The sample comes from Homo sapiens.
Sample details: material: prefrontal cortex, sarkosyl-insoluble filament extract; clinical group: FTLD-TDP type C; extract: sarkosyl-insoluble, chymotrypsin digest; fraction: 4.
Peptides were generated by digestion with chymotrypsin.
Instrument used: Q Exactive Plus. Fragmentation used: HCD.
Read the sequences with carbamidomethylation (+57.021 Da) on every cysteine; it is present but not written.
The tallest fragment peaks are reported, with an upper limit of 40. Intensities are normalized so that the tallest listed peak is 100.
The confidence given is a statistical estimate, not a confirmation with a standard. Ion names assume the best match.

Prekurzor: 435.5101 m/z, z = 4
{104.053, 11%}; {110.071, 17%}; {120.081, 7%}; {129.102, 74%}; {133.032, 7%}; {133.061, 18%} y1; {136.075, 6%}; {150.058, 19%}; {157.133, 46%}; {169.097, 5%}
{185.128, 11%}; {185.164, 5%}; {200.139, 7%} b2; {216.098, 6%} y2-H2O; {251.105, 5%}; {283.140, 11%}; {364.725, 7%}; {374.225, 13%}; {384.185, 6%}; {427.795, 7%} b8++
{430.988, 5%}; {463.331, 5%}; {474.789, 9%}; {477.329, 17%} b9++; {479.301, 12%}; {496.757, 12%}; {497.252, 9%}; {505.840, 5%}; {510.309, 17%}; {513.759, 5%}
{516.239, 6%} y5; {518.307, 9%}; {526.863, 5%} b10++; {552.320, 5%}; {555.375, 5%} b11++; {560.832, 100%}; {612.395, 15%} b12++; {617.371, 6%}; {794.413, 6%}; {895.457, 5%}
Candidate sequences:
- AKKSVKVIVVGNPANTN | 90%
Modifications: none
Precursor error: +0.7 ppm
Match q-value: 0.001
Protein: Malate dehydrogenase, cytoplasmic (MDH1, P40925)
Protein positions: 120-136
Organism: Homo sapiens
Neutral mass: 1738.011 Da
Peptide ends: one end was not made by the enzyme
Residues whose order the peaks leave open: A1-K2, K3-I8, P13-T16